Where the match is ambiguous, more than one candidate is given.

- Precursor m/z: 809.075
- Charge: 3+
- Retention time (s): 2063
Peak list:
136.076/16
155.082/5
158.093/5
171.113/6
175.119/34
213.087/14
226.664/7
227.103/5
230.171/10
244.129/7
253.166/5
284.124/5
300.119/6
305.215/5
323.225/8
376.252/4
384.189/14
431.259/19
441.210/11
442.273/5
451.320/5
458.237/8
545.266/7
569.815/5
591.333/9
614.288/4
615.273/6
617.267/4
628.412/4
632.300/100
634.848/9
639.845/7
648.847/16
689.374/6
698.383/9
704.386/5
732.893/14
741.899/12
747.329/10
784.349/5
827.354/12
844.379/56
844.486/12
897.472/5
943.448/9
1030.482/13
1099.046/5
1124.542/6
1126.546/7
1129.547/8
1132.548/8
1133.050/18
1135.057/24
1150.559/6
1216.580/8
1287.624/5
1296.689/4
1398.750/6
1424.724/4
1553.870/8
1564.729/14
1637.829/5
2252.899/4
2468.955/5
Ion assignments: 175.119 y1 | 458.237 y4 | 545.266 y5 | 632.300 y6 | 747.329 y7 | 844.379 y8 | 943.448 y9 | 1030.482 y10 | 1129.547 y11 | 1216.580 y12 | 1287.624 y13 | 1564.729 y15 | 376.252 b1 | 323.225 b3^2 | 431.259 b5^2 | 569.815 b7^2 | 1296.689 b9 | 648.847 b9^2 | 698.383 b10^2 | 741.899 b11^2 | 897.472 b14^2 | 158.093 y1-NH3 | 384.189 y3-NH3 | 441.210 y4-NH3 | 614.288 y6-H2O | 615.273 y6-NH3 | 827.354 y8-NH3 | 628.412 b3-NH3 | 844.486 b5-NH3 | 639.845 b9-H2O^2 | 689.374 b10-H2O^2 | 732.893 b11-H2O^2 | 155.082 internal-GP | 213.087 internal-PD | 227.103 internal-PE | 284.124 internal-GPE | 300.119 internal-PDS | 136.076 imm(Y) | 305.215 tag ion
Peptide call: [TMTpro]-ALRTDYNASVSVPDSSGPER
Certainty: 99%
Other candidates: -
Theoretical neutral mass: 2424.2206 Da
Explained intensity: 74%
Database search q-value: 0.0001
Organism: Homo sapiens
Precursor neutral mass: 2424.203 Da

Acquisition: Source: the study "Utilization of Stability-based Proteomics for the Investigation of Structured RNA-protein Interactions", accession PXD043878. The sample was sourced from Homo sapiens. The sample: strain: LNCaP; material: nuclear lysate. Digest: trypsin. The measurements used Orbitrap Exploris 480 as the mass spectrometer and HCD for fragmentation.